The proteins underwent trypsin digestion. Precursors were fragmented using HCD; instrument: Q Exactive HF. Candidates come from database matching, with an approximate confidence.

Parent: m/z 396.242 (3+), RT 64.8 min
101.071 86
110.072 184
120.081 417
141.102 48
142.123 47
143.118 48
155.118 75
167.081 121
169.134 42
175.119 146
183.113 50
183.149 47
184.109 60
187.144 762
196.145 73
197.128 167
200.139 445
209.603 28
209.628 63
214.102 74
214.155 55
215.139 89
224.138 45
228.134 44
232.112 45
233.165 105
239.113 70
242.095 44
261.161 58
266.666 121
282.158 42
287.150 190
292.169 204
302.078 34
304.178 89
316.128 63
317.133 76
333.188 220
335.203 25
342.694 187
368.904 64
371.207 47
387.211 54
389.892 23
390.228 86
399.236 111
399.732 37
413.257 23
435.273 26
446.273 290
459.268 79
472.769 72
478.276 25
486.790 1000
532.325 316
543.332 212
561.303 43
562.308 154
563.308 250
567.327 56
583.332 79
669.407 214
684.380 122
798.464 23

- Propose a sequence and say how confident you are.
  1. TLFRPIGINR 0.90

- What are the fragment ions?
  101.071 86 [unassigned]
110.072 184 [unassigned]
120.081 417 [imm F]
141.102 48 [unassigned]
142.123 47 [unassigned]
143.118 48 [unassigned]
155.118 75 [unassigned]
167.081 121 [unassigned]
169.134 42 [unassigned]
175.119 146 [y1]
183.113 50 [unassigned]
183.149 47 [unassigned]
184.109 60 [unassigned]
187.144 762 [a2]
196.145 73 [unassigned]
197.128 167 [b2-H2O]
200.139 445 [unassigned]
209.603 28 [unassigned]
209.628 63 [unassigned]
214.102 74 [unassigned]
214.155 55 [unassigned]
215.139 89 [b2]
224.138 45 [unassigned]
228.134 44 [unassigned]
232.112 45 [unassigned]
233.165 105 [unassigned]
239.113 70 [unassigned]
242.095 44 [unassigned]
261.161 58 [unassigned]
266.666 121 [unassigned]
282.158 42 [unassigned]
287.150 190 [unassigned]
292.169 204 [unassigned]
302.078 34 [unassigned]
304.178 89 [unassigned]
316.128 63 [unassigned]
317.133 76 [unassigned]
333.188 220 [unassigned]
335.203 25 [y6 2+]
342.694 187 [unassigned]
368.904 64 [unassigned]
371.207 47 [unassigned]
387.211 54 [unassigned]
389.892 23 [unassigned]
390.228 86 [unassigned]
399.236 111 [unassigned]
399.732 37 [unassigned]
413.257 23 [y7 2+]
435.273 26 [unassigned]
446.273 290 [unassigned]
459.268 79 [y4]
472.769 72 [unassigned]
478.276 25 [y8-NH3 2+]
486.790 1000 [y8 2+]
532.325 316 [unassigned]
543.332 212 [y9 2+]
561.303 43 [unassigned]
562.308 154 [unassigned]
563.308 250 [unassigned]
567.327 56 [unassigned]
583.332 79 [unassigned]
669.407 214 [y6]
684.380 122 [unassigned]
798.464 23 [unassigned]
Probably mixed in: QLFLTHISAR, charge 3, m/z 395.90; its peaks: y3 at 333.188, y4 at 446.273, y5 at 583.332, y6 at 684.380